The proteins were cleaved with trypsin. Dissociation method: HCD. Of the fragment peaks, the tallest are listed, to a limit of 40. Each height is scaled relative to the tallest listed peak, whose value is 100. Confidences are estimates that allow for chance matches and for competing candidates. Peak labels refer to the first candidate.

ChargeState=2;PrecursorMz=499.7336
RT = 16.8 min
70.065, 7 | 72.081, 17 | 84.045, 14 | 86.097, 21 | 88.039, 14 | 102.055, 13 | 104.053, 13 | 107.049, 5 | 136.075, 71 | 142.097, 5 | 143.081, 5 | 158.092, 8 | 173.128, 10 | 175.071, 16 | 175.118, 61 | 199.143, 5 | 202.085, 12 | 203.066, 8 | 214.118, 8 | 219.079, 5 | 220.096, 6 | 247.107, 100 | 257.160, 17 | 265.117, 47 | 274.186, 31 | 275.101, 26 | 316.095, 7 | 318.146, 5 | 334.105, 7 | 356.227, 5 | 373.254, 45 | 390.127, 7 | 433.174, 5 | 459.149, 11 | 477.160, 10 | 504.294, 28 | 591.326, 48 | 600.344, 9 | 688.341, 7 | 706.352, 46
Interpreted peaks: 72.081 [imm(V)], 84.045 [imm(E-H2O)], 88.039 [imm(D)], 102.055 [a1], 104.053 [imm(M)], 136.075 [imm(Y)], 158.092 [y1-NH3], 175.071 [internal DS-CO], 175.118 [y1], 199.143 [internal VV], 203.066 [internal DS], 219.079 [internal SM], 257.160 [y2-NH3], 265.117 [a2], 274.186 [y2], 275.101 [b2-H2O], 316.095 [internal DSM-H2O], 318.146 [internal SMV], 334.105 [internal DSM], 356.227 [y3-NH3], 373.254 [y3], 390.127 [b3-H2O], 433.174 [internal DSMV], 477.160 [b4-H2O], 504.294 [y4], 591.326 [y5], 688.341 [y6-H2O], 706.352 [y6]
Peptide call: EYDSMVVR
Probability: 0.99
Mods: none
Chemical formula: C42H67N11O15S
Calculated monoisotopic mass: 997.4539 Da
Error: -1.2 ppm
Bond coverage: 6 of 7
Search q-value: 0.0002